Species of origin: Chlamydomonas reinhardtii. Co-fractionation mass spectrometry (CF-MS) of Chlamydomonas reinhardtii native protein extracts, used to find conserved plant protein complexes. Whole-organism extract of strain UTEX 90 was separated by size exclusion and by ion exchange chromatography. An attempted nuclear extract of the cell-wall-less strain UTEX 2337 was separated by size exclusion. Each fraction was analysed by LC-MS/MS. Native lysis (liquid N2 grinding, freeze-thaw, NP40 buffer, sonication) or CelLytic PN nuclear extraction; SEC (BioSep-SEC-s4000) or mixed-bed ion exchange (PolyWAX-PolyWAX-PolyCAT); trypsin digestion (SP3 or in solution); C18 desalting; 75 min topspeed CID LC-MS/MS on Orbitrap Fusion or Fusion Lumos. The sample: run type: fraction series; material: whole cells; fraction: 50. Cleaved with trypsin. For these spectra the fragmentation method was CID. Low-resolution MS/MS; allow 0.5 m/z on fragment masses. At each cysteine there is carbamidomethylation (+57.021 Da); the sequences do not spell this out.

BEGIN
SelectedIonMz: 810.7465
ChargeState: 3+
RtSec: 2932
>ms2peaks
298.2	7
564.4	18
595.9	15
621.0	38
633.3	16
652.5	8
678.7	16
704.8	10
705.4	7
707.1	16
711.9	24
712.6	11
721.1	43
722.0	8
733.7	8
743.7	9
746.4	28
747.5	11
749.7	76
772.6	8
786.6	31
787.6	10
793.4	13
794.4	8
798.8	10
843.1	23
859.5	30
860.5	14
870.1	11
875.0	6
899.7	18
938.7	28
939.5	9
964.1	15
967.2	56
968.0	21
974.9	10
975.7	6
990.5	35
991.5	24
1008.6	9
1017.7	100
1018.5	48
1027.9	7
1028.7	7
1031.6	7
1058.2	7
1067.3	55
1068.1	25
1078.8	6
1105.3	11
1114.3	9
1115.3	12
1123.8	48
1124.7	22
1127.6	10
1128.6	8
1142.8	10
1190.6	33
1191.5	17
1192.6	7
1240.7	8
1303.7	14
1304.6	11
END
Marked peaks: {"633.3": "y6", "746.4": "y7", "859.5": "y8", "990.5": "y9", "1127.6": "y10", "564.4": "y10^2", "1240.7": "y11", "621.0": "y11^2", "870.1": "y15^2", "938.7": "y16^2", "967.2": "y17^2", "1017.7": "y18^2", "1067.3": "y19^2", "1123.8": "y20^2", "749.7": "y20^3", "298.2": "b3", "1190.6": "b11", "595.9": "b11^2", "1303.7": "b12", "652.5": "b12^2", "721.1": "b13^2", "786.6": "b14^2", "843.1": "b15^2", "899.7": "b16^2", "964.1": "b17^2", "1027.9": "b18^2", "1078.8": "b19^2", "1114.3": "b20^2", "1142.8": "b21^2", "1008.6": "y18-H2O^2", "1058.2": "y19-H2O^2", "1105.3": "b20-H2O^2", "678.7": "y18^3 or y12^2", "711.9": "b13-H2O^2 or y19^3", "747.5": "y7 13C", "860.5": "y8 13C", "991.5": "y9 13C", "1128.6": "y10 13C", "1191.5": "b11 13C", "1304.6": "b12 13C"}
Proposed peptides:
1. AILVTGHDMHDLHMLLEQTAGK, near certain
Modifications: none
Calculated mass: 2429.2195 Da
Error: -0.8 ppm
Explained intensity: 76%
Neutral mass: 2429.218 Da